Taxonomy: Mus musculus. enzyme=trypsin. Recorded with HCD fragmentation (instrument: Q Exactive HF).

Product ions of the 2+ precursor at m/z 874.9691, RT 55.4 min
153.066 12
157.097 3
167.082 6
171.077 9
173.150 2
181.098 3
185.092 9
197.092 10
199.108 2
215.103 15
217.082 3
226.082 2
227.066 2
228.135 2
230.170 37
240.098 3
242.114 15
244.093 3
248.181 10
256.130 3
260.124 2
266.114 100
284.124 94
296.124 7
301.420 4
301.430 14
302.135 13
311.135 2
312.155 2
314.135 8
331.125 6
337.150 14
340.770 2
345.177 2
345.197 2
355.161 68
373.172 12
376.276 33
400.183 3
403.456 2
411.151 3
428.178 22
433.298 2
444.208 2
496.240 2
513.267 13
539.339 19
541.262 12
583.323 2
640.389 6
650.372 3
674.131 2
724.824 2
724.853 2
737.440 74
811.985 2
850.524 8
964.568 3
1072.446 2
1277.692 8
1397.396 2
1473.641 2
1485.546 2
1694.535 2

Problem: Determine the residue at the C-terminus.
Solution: Residue: lysine (K).

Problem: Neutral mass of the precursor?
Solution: 1747.924 Da. Working: subtract the proton mass 1.00728 from the m/z, then multiply by 2.

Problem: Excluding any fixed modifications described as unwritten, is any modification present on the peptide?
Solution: Yes. To report: acetylation on the N-terminus and a TMT 6/10/11-plex tag on K14.

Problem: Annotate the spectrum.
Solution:
- y1 +K[+229.1629], 376.276
- y2 +Y, 539.339
- y3 +T, 640.389
- y4 +P, 737.440
- y5 +L, 850.524
- y6 +N, 964.568
- y9 +PSE, 1277.692
- b2 +[+42.0106]-AT, 215.103
- b3 +S, 302.135
- b4 +A, 373.172
- b2-H2O, 197.092
- b3-H2O, 284.124
- b4-H2O, 355.161
- a4, 345.177
- int. PS-CO, 157.097
- int. PS-H2O, 167.082
- int. PT-H2O, 181.098
- int. PS, 185.092
- int. PT, 199.108
- int. SE, 217.082
- int. EN-H2O, 226.082
- int. NL, 228.135
- int. TSA-H2O, 242.114
- int. EN, 244.093
- int. TSA, 260.124
- int. PSE-H2O, 296.124
- int. PSE, 314.135
- int. SEN, 331.125
- int. PSEN, 428.178
- int. SENL, 444.208
- int. PSENL, 541.262
- whole tag, 230.170

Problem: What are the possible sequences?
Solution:
1. [+42.0106]-ATSAVPSENLPTYK[+229.1629] (confidence 0.99)

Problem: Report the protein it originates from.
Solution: Ras-related protein M-Ras (Mras, O08989), residues 2 to 15.

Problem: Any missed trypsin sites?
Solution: Missed cleavages: none.

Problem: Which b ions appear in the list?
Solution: b2, b3 and b4.

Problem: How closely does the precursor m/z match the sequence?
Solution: The error is +2.4 ppm, given a calculated m/z of 874.9670.